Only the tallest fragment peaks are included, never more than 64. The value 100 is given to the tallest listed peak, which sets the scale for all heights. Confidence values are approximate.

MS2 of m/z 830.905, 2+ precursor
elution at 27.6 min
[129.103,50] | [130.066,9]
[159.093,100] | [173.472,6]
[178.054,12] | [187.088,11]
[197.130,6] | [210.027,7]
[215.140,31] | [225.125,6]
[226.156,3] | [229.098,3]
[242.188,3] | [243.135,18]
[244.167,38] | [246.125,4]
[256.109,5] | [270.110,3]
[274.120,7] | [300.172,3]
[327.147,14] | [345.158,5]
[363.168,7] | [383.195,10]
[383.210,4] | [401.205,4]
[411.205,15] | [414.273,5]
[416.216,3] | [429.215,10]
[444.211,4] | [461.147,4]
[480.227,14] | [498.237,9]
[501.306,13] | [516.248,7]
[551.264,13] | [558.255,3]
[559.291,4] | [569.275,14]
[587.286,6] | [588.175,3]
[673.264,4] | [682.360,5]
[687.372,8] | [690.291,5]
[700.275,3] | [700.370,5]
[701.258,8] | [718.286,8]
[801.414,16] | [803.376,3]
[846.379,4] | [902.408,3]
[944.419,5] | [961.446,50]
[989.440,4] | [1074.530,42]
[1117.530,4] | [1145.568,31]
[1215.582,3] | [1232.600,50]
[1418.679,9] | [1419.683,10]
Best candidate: ELWSALC[Carbamidomethyl]NGESGIKP
How sure: 0.99
Elemental formula: C72H113N19O24S
Monoisotopic mass: 1659.7927 Da
Matched intensity: 72%
Protein's organism: Kuenenia stuttgartiensis
Precursor neutral mass: 1659.795 Da
Termini: one end was not made by the enzyme
Order taken from the database: E1-L2, G9-E10, G12-I13, K14-P15
Marked peaks:
244.167 y2
414.273 y4
501.306 y5
687.372 y7
801.414 y8
961.446 y9
1074.530 y10
1145.568 y11
1232.600 y12
1418.679 y13
243.135 b2
429.215 b3
516.248 b4
587.286 b5
700.370 b6
226.156 y2-H2O
944.419 y9-NH3
1215.582 y12-NH3
225.125 b2-H2O
411.205 b3-H2O
498.237 b4-H2O
569.275 b5-H2O
682.360 b6-H2O
215.140 a2
559.291 a5
242.188 int(IK)
246.125 int(WS-CO)
256.109 int(WS-H2O)
274.120 int(WS)
300.172 int(LW)
327.147 int(WSA-H2O)
345.158 int(WSA)
461.147 int(C[Carbamidomethyl]NGE)
159.093 imm(W)
1419.683 y13 iso1

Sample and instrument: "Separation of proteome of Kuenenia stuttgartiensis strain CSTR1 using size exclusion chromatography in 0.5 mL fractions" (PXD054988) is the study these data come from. Taxon: Candidatus Kuenenia stuttgartensis. Sample details: run type: fraction series; strain: CSTR1; material: cell extract; extract: size exclusion fraction F17 (0.5 mL); fraction: F17. Protease: trypsin. Fragment spectra were generated by HCD and measured on Orbitrap Fusion.